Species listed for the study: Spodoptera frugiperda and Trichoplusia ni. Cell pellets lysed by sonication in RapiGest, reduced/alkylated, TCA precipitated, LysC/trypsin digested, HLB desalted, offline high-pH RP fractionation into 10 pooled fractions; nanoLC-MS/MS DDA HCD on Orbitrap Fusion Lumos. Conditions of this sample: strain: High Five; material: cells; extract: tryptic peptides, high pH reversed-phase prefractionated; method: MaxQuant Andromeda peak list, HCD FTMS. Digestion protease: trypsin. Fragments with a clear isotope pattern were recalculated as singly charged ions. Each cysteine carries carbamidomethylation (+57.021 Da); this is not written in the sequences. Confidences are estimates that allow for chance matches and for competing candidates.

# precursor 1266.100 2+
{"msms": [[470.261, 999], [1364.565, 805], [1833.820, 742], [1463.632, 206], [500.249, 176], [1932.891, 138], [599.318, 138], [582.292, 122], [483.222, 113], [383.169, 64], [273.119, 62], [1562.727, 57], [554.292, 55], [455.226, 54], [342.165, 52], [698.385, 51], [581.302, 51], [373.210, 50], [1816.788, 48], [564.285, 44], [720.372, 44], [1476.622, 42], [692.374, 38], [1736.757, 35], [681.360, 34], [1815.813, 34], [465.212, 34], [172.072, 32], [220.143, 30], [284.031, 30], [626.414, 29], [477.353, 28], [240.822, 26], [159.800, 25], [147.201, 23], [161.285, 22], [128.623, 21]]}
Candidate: GNTQVVVPFLTESYSSSQDPPEK plus a sodium ion in place of a proton (+21.982 Da), site not determined 40%
Fragment annotation: b2 = 172.072, b3 = 273.119, y3 = 373.210, b4-H2O = 383.169, y4 = 470.261, b5-NH3 = 483.222, b5 = 500.249, b6-H2O = 581.302, b6-NH3 = 582.292, b6 = 599.318, b7-NH3 = 681.360, b7 = 698.385, y13 = 1476.622, y15 = 1736.757, y16-H2O = 1815.813, y16-NH3 = 1816.788, y16 = 1833.820, y17 = 1932.891